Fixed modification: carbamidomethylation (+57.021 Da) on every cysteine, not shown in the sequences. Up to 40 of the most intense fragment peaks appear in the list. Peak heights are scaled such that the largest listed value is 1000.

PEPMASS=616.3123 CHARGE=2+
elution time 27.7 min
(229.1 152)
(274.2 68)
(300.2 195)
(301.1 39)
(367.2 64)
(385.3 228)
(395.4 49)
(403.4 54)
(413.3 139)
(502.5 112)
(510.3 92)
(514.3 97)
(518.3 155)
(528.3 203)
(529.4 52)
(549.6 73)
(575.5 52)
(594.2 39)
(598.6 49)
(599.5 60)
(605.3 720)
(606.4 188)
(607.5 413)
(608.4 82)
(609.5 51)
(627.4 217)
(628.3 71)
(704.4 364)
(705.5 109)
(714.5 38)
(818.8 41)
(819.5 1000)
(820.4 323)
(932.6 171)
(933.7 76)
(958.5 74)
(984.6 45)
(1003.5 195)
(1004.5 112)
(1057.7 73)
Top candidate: LDALDVSDEVR - 99%
Modifications: none
Elemental formula: C51H86N14O21
Error: +0.7 ppm
Explained intensity: 90%
Protein: Lon protease (lon, A0AAC9QZ21)
Interpreted peaks: y2 at 274.2; y3 at 403.4; y4 at 518.3; y5 at 605.3; y6 at 704.4; y7 at 819.5; y8 at 932.6; y9 at 1003.5; y9(2+) at 502.5; b2 at 229.1; b3 at 300.2; b4 at 413.3; b5 at 528.3; b6 at 627.4; b7 at 714.5; b9 at 958.5; b10 at 1057.7; b4-H2O at 395.4; b5-H2O at 510.3; a6 at 599.5; a4 or y3-H2O at 385.3; prec-H2O(2+) at 607.5; b5 iso1 at 529.4; y5 iso1 at 606.4; b6 iso1 at 628.3; y6 iso1 at 705.5; y7 iso1 at 820.4; y8 iso1 at 933.7; y9 iso1 at 1004.5

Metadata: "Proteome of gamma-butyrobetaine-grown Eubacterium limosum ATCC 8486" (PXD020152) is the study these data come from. The sample originates from Eubacterium limosum. Sample conditions: strain: ATCC 8486; genome: CP019962.1; material: cells; treatment: gamma-butyrobetaine as growth substrate; dose: 50 mM; medium: defined anaerobic low salt medium. The protease used was trypsin. The spectra were recorded on Orbitrap Fusion. Fragment masses are of low resolution, good to about 0.5 m/z.